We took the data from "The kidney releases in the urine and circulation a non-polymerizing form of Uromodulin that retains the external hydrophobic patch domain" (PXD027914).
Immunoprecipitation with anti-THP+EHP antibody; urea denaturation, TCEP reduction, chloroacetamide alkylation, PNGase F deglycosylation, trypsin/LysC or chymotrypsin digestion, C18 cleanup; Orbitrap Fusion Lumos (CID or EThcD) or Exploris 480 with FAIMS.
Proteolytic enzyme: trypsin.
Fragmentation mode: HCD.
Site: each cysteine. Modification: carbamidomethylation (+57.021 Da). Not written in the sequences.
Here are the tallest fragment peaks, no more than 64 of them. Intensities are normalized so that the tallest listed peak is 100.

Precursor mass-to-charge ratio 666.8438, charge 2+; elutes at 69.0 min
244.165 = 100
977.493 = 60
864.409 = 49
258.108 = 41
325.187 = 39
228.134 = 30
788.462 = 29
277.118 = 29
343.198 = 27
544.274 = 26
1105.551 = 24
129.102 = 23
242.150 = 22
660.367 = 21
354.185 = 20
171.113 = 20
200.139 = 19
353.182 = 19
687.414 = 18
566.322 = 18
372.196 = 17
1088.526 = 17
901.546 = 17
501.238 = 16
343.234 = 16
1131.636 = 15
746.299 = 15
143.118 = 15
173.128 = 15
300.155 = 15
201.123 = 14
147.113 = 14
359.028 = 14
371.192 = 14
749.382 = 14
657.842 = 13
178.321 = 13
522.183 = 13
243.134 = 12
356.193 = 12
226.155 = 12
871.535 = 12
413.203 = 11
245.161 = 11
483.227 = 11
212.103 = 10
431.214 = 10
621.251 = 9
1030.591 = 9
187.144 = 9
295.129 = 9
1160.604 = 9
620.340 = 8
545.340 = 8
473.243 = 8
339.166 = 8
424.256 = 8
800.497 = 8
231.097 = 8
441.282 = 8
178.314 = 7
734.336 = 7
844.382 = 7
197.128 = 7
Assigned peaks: 147.113 y1 +K, 244.165 y2 +P, 343.234 y3 +V, 620.340 y5 +NY, 749.382 y6 +E, 864.409 y7 +D, 977.493 y8 +L, 1105.551 y9 +Q, 228.134 b3 +GGI, 356.193 b4 +Q, 129.102 y1-H2O, 226.155 y2-H2O, 1088.526 y9-NH3, 544.274 y9-H2O^2+, 339.166 b4-NH3, 200.139 a3, 657.842 p-H2O^2+, 522.183 internal-DENY
Top hit: GGIQLDENYVPK, 0.99
Modified residues: none
Calculated mass: 1331.6721 Da
Intensity explained: 40%
Bond coverage: 8 of 11
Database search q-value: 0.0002
Precursor neutral mass: 1331.673 Da
Order not shown by the fragments: G1-I3, N8-Y9